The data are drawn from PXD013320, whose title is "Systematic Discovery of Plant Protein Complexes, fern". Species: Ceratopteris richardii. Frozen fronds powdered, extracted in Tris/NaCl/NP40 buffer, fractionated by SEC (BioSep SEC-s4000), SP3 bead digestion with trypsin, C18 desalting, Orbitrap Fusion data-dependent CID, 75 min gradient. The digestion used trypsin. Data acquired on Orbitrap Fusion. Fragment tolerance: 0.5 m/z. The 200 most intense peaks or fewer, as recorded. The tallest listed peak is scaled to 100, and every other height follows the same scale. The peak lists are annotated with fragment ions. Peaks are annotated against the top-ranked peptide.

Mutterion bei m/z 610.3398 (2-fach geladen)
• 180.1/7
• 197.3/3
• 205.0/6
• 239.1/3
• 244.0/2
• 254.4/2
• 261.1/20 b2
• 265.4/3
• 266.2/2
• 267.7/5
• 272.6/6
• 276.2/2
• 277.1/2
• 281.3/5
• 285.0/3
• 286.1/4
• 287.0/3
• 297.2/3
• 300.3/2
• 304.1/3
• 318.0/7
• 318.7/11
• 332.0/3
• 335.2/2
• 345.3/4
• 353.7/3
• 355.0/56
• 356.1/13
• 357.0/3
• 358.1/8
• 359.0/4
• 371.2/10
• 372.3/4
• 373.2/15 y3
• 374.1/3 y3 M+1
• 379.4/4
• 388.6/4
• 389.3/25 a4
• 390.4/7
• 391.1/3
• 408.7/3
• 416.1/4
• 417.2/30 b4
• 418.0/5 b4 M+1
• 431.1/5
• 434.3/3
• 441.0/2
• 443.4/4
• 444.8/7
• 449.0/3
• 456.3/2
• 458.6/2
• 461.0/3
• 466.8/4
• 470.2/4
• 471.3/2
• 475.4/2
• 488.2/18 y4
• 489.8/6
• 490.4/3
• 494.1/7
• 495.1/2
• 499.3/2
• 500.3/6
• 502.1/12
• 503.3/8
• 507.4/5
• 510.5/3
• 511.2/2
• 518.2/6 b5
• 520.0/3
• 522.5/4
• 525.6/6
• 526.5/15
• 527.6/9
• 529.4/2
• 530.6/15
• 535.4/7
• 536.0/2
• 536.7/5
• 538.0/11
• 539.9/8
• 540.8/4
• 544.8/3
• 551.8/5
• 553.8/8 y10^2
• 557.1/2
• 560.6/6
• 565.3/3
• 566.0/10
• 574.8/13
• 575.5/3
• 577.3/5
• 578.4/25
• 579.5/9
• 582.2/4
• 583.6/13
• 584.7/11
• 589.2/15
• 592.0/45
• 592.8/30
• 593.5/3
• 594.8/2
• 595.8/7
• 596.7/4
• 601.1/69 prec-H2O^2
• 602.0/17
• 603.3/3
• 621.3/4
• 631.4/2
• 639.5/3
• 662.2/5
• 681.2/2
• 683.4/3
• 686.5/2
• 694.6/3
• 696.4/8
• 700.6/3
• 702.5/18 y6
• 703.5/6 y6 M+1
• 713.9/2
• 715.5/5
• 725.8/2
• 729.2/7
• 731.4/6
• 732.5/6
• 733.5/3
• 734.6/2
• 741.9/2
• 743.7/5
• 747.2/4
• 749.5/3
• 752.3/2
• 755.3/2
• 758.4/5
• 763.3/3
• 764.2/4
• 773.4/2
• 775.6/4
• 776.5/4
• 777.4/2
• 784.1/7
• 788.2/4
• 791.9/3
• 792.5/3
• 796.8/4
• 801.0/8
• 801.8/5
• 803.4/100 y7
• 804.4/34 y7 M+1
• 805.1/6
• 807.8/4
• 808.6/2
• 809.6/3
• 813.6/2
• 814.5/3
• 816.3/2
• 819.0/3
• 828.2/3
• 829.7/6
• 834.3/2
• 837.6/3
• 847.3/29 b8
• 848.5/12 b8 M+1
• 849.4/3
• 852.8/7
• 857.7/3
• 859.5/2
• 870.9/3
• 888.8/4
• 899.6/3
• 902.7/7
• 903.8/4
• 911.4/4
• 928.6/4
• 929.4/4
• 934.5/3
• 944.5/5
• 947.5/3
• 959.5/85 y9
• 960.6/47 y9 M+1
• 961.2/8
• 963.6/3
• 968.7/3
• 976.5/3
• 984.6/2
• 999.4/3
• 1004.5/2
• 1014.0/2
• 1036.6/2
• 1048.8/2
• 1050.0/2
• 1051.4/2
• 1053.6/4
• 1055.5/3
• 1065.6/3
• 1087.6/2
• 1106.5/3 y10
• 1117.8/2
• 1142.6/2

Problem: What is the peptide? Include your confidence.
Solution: LM(+15.99)GVTTLDVVR - confident

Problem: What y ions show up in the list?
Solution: y3, y4, y6, y7, y9 and y10.

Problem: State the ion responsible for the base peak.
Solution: m/z 803.4 is due to y7, that is, the last 7 residues (TTLDVVR), charge 1+.